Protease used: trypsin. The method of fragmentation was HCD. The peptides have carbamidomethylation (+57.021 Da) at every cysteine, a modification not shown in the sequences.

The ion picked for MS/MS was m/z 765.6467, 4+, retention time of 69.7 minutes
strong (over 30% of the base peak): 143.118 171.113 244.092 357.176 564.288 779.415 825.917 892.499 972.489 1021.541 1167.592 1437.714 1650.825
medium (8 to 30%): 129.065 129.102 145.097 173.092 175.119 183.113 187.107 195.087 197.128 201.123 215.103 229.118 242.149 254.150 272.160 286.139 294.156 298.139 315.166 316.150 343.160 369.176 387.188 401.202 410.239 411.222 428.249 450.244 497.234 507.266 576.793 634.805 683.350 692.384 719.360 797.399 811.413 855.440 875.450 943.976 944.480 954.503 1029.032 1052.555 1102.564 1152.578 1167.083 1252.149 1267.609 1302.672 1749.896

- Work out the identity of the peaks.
  - 129.07: internal-GA
- 143.12: a2
- 145.10: internal-TA-CO
- 171.11: b2
- 173.09: internal-TA
- 175.12: y1
- 183.11: internal-VT-H2O
- 187.11: internal-DV-CO
- 195.09: internal-GH
- 201.12: internal-VT
- 215.10: internal-DV
- 229.12: internal-VE
- 242.15: b3
- 244.09: internal-GAD
- 254.15: internal-VTA-H2O
- 272.16: internal-VTA
- 286.14: internal-ADV
- 294.16: internal-GHV
- 298.14: internal-DVT-H2O
- 316.15: internal-DVT
- 343.16: internal-GADV
- 357.18: b4
- 387.19: internal-ADVT
- 401.20: internal-TAVE
- 450.24: y3
- 564.29: y4
- 576.79: y9²⁺
- 692.38: y5
- 719.36: y12²⁺
- 779.42: y6
- 797.40: y14²⁺
- 811.41: y22³⁺
- 825.92: y15²⁺
- 875.45: y16²⁺
- 892.50: y7
- 943.98: y17²⁺
- 944.48: y17²⁺+i
- 954.50: b20²⁺
- 972.49: y18²⁺
- 1021.54: y8
- 1029.03: y19²⁺
- 1102.56: y20²⁺
- 1152.58: y9
- 1167.08: y21²⁺
- 1167.59: y21²⁺+i
- 1252.15: y23²⁺
- 1267.61: y10
- 1302.67: y24²⁺
- 1437.71: y12
- 1650.83: y15
- 1749.90: y16

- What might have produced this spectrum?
    LGADVTAVEFLGHVGGVGIDMEISKNFQR (99%)

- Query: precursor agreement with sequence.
  The error is +1.0 ppm relative to the theoretical m/z of 765.6459.

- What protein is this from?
  Dihydrolipoyl dehydrogenase, mitochondrial (DLD, P09622), residues 235 to 263.